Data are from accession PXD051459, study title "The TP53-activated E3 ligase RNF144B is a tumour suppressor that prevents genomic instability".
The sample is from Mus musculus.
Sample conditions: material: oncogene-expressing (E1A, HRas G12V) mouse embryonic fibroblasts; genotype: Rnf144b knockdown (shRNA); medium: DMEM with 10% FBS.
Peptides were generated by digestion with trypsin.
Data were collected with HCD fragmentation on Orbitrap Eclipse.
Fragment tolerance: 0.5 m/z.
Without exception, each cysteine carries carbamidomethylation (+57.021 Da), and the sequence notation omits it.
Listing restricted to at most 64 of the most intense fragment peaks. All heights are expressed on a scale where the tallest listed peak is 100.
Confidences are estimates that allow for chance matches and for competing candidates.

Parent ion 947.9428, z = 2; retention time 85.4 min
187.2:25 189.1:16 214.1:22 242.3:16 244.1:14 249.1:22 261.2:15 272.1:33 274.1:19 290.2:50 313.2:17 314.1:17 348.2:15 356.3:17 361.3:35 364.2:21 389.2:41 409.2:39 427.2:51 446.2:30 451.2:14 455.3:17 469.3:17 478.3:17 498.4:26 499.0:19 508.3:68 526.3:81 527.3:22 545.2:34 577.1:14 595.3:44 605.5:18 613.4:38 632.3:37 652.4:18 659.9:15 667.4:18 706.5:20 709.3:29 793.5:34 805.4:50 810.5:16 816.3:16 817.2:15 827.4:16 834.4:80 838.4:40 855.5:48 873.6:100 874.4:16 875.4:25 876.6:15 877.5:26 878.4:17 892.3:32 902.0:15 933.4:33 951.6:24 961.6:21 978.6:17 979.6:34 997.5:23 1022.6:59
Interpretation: GGPGSAVSPYPSFNVSSDVA
Certainty: good
PTMs: none | Theoretical neutral mass: 1893.8745 Da | Error: -1.8 ppm | Backbone bonds with an ion: 8 of 19 | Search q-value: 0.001 | Species: Mus musculus | Neutral mass: 1893.871 Da | Peptide ends: one end was not made by the enzyme | Residues the ladder does not order: G1-S5, P9-Y10, P11-S12, F13-V15, S16-D18, V19-A20
Peaks accounted for:
mz,ion
189.1,y2
356.3,b5
409.2,b6-H2O
427.2,b6
478.3,y5
498.4,a7
508.3,b7-H2O
526.3,b7
527.3,b7 iso1
595.3,b8-H2O
613.4,b8
838.4,y8
855.5,b10-H2O
873.6,b10
874.4,b10 iso1
1022.6,y10